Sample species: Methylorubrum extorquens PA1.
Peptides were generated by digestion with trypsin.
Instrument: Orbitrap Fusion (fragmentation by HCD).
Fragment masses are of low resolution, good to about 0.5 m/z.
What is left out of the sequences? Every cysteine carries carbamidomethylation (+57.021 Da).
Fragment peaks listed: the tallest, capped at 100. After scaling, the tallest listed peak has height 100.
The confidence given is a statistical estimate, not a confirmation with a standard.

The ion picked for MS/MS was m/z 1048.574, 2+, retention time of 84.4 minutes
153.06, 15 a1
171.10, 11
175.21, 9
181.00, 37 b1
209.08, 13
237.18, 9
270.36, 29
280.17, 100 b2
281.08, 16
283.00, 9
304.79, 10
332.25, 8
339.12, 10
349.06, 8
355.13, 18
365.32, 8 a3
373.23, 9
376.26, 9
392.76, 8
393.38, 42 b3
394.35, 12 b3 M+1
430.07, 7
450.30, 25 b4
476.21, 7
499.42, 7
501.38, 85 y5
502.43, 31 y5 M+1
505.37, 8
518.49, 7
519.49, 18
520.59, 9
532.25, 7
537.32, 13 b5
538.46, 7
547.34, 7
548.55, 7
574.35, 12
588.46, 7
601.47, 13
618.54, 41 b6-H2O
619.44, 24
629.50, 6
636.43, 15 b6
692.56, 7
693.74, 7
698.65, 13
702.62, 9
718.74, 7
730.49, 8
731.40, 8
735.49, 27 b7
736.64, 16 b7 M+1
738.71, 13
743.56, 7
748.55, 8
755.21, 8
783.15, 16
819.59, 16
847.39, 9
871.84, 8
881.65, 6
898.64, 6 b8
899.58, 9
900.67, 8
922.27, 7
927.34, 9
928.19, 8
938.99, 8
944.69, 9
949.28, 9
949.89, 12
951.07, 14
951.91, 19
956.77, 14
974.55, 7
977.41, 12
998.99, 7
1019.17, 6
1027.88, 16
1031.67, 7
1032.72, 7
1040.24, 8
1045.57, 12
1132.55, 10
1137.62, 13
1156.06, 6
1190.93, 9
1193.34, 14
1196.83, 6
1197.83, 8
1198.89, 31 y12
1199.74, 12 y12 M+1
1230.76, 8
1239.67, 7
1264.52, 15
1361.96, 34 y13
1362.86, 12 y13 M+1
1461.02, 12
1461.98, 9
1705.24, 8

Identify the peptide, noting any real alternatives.
1. [+43.0058]-HVIGSVVYPATVLTDPGTVK - 90%

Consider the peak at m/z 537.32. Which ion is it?
That peak, m/z 537.32, is b5: the first 5 residues (HVIGS), charge 1+.